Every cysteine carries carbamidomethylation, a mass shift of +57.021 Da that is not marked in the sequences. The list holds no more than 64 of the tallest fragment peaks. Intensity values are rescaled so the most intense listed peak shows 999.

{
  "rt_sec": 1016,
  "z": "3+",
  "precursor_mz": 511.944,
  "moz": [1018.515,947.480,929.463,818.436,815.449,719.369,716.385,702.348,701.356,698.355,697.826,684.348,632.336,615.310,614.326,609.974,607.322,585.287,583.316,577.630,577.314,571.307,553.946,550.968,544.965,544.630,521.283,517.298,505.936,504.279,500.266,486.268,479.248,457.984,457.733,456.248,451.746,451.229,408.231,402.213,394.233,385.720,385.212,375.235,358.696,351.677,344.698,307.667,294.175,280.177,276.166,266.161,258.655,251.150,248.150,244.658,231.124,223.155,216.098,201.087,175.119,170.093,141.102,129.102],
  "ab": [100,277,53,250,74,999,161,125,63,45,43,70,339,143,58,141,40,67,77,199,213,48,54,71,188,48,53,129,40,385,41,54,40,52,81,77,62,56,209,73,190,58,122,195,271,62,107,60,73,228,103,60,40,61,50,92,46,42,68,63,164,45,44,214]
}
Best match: HKHIAEVSQEVTR (confidence 0.99)
PTMs: none
Elemental formula: C65H108N22O21
Theoretical neutral mass: 1532.8059 Da
Matched intensity: 63%
Cleavages seen: 10 of 12
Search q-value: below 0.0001
Source protein: Syntaxin-binding protein 1 (Stxbp1, O08599)
Protein's organism: Mus musculus
Observed mass: 1532.810 Da
Residues whose order the peaks leave open: H1-K2, H3-I4
Ions assigned: 175.119 y1 | 276.166 y2 | 375.235 y3 | 504.279 y4 | 632.336 y5 | 719.369 y6 | 818.436 y7 | 947.480 y8 | 1018.515 y9 | 266.161 b2 | 258.655 b4++ | 294.175 b5++ | 716.385 b6 | 358.696 b6++ | 815.449 b7 | 408.231 b7++ | 451.746 b8++ | 486.268 y4-H2O | 614.326 y5-H2O | 615.310 y5-NH3 | 307.667 y5-H2O++ | 701.356 y6-H2O | 702.348 y6-NH3 | 351.677 y6-NH3++ | 929.463 y8-H2O | 248.150 b2-H2O | 385.212 b3-H2O | 505.936 precursor-H2O+++ | 201.087 int AE | 216.098 int SQ | 223.155 int HI-CO | 251.150 int HI | 451.229 int HIAE

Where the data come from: This one is from Mus musculus. Experimental condition: strain: C57; material: sensorimotor cortex homogenate; treatment: alpha-synuclein preformed fibrils; time: 3 months post-injection; extract: phosphopeptide enrichment (PolyMAC). The proteins had been digested by trypsin. Fragment spectra were generated by HCD and measured on Orbitrap Fusion Lumos.